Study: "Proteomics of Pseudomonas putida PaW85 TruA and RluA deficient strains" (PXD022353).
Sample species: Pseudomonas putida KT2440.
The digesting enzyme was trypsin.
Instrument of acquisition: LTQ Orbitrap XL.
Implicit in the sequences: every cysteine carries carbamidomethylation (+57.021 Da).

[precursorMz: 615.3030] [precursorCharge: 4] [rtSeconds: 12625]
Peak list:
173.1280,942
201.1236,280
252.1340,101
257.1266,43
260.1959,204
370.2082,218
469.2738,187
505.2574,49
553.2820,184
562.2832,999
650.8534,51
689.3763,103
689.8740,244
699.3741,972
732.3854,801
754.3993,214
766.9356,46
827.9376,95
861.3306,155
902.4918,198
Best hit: TVPTMGAGWCPPGMLGIGIGGTAEK
Match probability: 90%
Modifications: only the fixed ones
Monoisotopic mass: 2457.1855 Da
Backbone bonds with an ion: 7 of 24
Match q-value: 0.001
Protein's organism: Pseudomonas putida
Measured neutral mass: 2457.183 Da
Ions assigned:
y5: 505.2574
y6: 562.2832
y8: 732.3854
y10: 902.4918
y14(2+): 650.8534
y15(2+): 699.3741
b2: 201.1236
a2: 173.1280
internal-PPG: 252.1340
internal-PPGMLG: 553.2820